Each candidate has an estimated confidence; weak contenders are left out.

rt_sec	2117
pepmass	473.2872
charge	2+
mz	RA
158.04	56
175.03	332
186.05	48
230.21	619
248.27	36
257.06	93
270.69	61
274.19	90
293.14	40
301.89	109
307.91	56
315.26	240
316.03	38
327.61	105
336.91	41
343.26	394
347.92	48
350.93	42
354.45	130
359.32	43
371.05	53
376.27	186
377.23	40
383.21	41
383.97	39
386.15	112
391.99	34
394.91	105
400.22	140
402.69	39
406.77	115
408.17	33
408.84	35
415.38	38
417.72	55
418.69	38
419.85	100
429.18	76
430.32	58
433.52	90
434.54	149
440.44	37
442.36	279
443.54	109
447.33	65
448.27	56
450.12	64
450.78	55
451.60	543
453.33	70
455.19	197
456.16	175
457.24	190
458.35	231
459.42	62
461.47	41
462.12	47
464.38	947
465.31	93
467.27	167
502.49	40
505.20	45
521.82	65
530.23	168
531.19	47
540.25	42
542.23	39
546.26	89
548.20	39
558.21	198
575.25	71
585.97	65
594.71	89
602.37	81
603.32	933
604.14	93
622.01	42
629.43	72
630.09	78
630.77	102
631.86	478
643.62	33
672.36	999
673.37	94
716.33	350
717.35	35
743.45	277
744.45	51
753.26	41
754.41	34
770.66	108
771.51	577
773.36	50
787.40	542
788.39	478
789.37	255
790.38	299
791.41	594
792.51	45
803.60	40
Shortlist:
- (+229.16)-IGGTNVR (prob. 98%)
Share of listed intensity explained: 37% | Cleavages seen: 6 of 6 | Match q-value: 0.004 | Precursor neutral mass: 944.560 Da | Specificity: one end was not made by the enzyme
Annotated peaks:
175.03 y1
274.19 y2
546.26 y5
603.32 y6
343.26 b1
400.22 b2
457.24 b3
558.21 b4
672.36 b5
771.51 b6
158.04 y1-NH3
540.25 b4-H2O
315.26 a1
429.18 a3
743.45 a6
464.38 parent-H2O²⁺
604.14 y6 isotope
673.37 b5 isotope

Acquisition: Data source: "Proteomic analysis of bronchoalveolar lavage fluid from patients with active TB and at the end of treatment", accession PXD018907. Derived from Homo sapiens. enzyme=trypsin. Instrument = Orbitrap Fusion Lumos; fragmentation = CID. Low-resolution MS/MS; allow 0.5 m/z on fragment masses.